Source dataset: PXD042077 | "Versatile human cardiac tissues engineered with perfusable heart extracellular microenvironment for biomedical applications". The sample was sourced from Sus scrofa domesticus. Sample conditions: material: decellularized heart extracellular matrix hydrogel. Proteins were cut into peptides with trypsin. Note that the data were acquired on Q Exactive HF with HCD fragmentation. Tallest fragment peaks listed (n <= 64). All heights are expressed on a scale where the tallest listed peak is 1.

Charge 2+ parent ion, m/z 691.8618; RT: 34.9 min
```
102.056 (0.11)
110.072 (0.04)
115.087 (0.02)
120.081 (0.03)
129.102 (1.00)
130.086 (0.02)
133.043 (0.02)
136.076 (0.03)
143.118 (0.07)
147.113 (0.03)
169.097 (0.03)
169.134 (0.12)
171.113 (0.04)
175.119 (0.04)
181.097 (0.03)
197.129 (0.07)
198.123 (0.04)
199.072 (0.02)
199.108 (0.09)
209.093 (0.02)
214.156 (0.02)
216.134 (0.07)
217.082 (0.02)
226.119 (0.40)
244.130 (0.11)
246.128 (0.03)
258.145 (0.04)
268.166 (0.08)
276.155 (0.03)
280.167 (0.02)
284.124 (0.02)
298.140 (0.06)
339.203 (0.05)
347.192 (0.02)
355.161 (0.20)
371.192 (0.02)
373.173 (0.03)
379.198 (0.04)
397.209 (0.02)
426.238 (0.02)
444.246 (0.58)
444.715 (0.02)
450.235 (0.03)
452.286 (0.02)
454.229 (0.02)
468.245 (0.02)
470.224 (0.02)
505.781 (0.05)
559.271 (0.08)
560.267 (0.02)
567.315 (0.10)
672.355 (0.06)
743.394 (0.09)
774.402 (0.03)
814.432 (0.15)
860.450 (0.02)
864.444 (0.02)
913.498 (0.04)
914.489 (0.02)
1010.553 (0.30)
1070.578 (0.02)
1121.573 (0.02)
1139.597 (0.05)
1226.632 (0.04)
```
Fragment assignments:
y1: 147.11
y2: 276.16
y3: 347.19
y4: 444.25
y5: 559.27
y6: 672.36
y7: 743.39
y8: 814.43
y9: 913.50
y10: 1010.55
y10++: 505.78
y11: 1139.60
y12: 1226.63
b2: 244.13
b3: 373.17
b4: 470.22
y1-NH3: 130.09
y2-H2O: 258.15
y4-H2O: 426.24
y11-H2O: 1121.57
b2-H2O: 226.12
b3-H2O: 355.16
a1: 129.10
a2: 216.13
internal VA-CO: 143.12
internal PA: 169.10
internal PV-CO: 169.13
internal VA: 171.11
internal PV: 197.13
internal SE-H2O: 199.07
internal SE: 217.08
internal PVA: 268.17
internal DPA: 284.12
internal PAE: 298.14
internal PVAA: 339.20
internal AALD: 371.19
internal EPVA: 397.21
internal PVAAL: 452.29
internal PVAALD: 567.32
imm E: 102.06
Leading candidate: (cam)-VSEPVAALDPAEK (fairly confident)
Elemental formula: C60H99N15O22
Bonds covered: 12 of 12
Measured neutral mass: 1381.709 Da
Residues whose order the peaks leave open: none